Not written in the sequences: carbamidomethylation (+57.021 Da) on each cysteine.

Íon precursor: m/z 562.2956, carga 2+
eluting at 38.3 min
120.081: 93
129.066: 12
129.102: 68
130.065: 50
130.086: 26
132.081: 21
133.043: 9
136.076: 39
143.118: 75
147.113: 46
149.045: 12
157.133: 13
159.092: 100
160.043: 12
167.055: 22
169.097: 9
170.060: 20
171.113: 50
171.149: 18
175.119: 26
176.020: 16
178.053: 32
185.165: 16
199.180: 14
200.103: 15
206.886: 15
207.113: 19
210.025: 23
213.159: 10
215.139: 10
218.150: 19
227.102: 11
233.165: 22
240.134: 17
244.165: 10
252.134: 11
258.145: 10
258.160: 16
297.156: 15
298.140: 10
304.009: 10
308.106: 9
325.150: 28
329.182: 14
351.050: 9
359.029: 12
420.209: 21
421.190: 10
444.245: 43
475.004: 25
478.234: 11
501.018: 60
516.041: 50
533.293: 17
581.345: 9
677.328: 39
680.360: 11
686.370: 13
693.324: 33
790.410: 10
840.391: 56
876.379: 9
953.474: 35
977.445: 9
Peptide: AVIFCLSADK
How sure: 0.99
Runners-up: nothing close
Formula: C50H82N12O15S
Calculated mass: 1122.5743 Da
Mass error: +2.1 ppm
Explained intensity: 36%
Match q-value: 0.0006
Protein match: Destrin (DSTN, P60981)
Protein positions: 35-44
Stretches of unproven order: A1-V2, S7-D9
Labelled peaks:
ion	m/z
F immonium	120.081
y1-18	129.102
y1-17	130.086
C(cam) immonium	133.043
a2	143.118
y1	147.113
b2	171.113
y5-18^2	258.145
y4	420.209
internal IFC	421.190
y5	533.293
b6-18	686.370
y6	693.324
y7	840.391
y8	953.474

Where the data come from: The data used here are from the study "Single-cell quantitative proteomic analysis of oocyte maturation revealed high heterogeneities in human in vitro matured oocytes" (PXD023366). The origin of the sample is Homo sapiens. Single-cell label-free proteomics compared human oocytes at the germinal vesicle (immature) stage with metaphase II oocytes matured in vitro or in vivo, to describe protein changes during maturation and heterogeneity of in vitro matured oocytes. Several oocytes were often taken from the same donor. Enzyme used for proteolysis: trypsin. Instrument: Q Exactive HF, HCD.